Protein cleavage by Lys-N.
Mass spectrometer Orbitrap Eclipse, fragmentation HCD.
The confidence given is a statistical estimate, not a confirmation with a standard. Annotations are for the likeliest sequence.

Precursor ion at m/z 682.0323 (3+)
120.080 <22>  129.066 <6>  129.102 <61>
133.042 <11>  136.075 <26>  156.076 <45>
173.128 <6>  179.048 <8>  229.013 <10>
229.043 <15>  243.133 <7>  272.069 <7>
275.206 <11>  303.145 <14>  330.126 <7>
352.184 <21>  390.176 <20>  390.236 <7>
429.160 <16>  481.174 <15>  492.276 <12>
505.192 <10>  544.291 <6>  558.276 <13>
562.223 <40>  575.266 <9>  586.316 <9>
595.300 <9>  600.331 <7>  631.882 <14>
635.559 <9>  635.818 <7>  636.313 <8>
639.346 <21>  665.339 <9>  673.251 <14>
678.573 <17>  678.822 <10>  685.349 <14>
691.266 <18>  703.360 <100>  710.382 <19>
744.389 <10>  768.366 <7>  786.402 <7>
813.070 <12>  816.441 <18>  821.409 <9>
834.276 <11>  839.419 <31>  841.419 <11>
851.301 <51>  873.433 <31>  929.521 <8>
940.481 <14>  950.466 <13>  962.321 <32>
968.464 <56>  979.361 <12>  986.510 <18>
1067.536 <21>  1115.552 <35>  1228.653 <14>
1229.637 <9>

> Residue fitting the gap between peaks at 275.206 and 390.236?
The residue mass of aspartate (D) is 115.027, which matches the gap of 115.030.

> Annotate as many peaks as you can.
275.206 y2 +KK, 390.236 y3 +D, 703.360 y6 +PTN[Deamidated], 352.184 y6²⁺, 816.441 y7 +L, 929.521 y8 +L, 586.316 b5, 744.389 b7 +SA, 873.433 b8 +E, 986.510 b9 +I, 1115.552 b10 +E, 558.276 b10²⁺, 1228.653 b11 +L, 129.102 y1-H2O, 685.349 y6-H2O, 940.481 b17-H2O²⁺, 429.160 PTN[Deamidated]D internal

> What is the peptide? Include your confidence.
KESQISAEIELLPTN[Deamidated]DKK 95%

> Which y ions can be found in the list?
y2, y3, y6, y7 and y8.

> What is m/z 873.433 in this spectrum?
For m/z 873.433, the assignment is b8: the first 8 residues (KESQISAE), charge 1+.

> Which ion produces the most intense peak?
m/z 703.360 is y6: the last 6 residues (PTNDKK), charge 1+.